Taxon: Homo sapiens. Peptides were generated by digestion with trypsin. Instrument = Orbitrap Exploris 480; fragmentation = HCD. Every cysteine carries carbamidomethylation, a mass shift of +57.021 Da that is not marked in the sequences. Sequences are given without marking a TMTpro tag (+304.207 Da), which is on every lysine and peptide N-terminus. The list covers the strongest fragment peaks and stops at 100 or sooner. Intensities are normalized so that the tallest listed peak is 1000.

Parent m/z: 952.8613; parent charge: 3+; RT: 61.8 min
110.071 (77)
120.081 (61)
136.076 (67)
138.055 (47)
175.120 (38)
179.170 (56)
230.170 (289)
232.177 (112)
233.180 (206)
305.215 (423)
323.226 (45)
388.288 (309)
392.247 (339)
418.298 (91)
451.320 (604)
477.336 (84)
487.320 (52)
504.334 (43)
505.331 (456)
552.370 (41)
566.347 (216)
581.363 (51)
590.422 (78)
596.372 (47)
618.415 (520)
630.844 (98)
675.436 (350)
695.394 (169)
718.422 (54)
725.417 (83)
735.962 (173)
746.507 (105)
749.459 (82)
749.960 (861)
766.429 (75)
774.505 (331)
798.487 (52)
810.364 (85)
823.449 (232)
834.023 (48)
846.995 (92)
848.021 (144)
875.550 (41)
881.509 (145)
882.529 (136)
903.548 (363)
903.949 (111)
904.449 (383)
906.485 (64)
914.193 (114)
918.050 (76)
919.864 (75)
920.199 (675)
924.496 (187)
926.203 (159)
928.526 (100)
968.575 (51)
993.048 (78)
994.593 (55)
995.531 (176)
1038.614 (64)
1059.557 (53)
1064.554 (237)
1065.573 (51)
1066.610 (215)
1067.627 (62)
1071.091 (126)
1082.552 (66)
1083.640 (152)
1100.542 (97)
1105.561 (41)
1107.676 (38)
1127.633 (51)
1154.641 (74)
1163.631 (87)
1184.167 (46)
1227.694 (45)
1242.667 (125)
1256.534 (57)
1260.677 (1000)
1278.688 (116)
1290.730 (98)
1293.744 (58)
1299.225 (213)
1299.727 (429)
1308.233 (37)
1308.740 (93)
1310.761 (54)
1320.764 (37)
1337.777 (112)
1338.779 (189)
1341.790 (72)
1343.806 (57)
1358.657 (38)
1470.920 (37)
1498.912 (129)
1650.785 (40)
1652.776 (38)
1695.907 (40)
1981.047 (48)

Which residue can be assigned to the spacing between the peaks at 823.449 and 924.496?
With a residue mass of 101.048, threonine (T) matches the gap of 101.047.

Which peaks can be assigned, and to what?
136.076  Imm-Y
305.215  tag ion
392.247  b1
451.320  y1
477.336  a2
487.320  b2-H2O
505.331  b2
566.347  y2
590.422  a3
596.372  YK internal
618.415  b3
630.844  y10-H3PO4++
675.436  b4
695.394  y3
725.417  EYK internal
746.507  a5
749.960  b8++
766.429  y4
774.505  b5
798.487  b9++
823.449  y5
846.995  y11-H3PO4++
848.021  b10++
875.550  a6
882.529  b11-H3PO4++
903.548  b6
906.485  y6-H2O
918.050  b12-H3PO4++
920.199  parent-H3PO4+++
924.496  y6
928.526  y12-H3PO4++
968.575  b13-H3PO4++
993.048  y13-H3PO4++
995.531  y7
1038.614  a7
1064.554  y8-H3PO4
1066.610  b7
1071.091  y15-H3PO4++
1127.633  y16-H3PO4++
1154.641  b17-H3PO4++
1163.631  y9-H3PO4
1184.167  y17-H3PO4++
1260.677  y10-H3PO4
1358.657  y10
1470.920  a8
1498.912  b8

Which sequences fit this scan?
SLIGVEYKPVS[Phospho]ATGAEDK (confidence 99%)

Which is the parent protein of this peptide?
Bifunctional glutamate/proline--tRNA ligase (EPRS1, P07814), residues 944 to 961.

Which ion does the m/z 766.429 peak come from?
The ion y4 gives the peak at m/z 766.429; it corresponds to the last 4 residues (AEDK), charge 1+.

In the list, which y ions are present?
y1, y2, y3, y4, y5, y6, y7 and y10.

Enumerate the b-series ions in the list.
b1, b2, b3, b4, b5, b6, b7, b8, b9 and b10.